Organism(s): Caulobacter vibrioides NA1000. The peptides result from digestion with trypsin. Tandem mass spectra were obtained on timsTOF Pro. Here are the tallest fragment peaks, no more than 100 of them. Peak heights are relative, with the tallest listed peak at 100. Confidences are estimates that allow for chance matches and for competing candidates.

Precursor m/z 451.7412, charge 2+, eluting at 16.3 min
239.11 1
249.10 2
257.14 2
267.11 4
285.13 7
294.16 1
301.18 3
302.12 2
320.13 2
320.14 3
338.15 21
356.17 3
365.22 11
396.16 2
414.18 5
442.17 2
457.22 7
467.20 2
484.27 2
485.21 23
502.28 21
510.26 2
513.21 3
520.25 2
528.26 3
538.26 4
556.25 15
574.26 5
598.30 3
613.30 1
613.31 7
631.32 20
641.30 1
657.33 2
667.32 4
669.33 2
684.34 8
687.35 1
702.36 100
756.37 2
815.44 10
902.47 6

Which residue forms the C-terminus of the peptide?
Lysine (K)

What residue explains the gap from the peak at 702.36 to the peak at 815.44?
The gap equals 113.08 and corresponds to leucine or isoleucine (L/I), which has a residue mass of 113.08.

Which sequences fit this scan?
SLAEHFAK
Certainty: secure

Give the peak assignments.
239.11 → int. EH-CO
249.10 → int. EH-H2O
257.14 → int. HF-CO
267.11 → int. EH
285.13 → int. HF
320.14 → int. AEH-H2O
338.15 → int. AEH
356.17 → int. HFA
365.22 → y3
396.16 → int. EHF-H2O
414.18 → int. EHF
484.27 → y4-H2O
485.21 → int. AEHF
502.28 → y4
510.26 → a5
520.25 → b5-H2O
538.26 → b5
613.31 → y5-H2O
631.32 → y5
667.32 → b6-H2O
702.36 → y6
756.37 → b7
815.44 → y7
902.47 → prec

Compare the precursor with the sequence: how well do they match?
The calculated m/z equals 451.7402; accordingly, the error equals +2.3 ppm.

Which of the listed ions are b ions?
b5 and b7.

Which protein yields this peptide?
Molybdopterin-guanine dinucleotide biosynthesis protein A (CCNA_02098, A0A0H3C9I1), residues 256 to 263.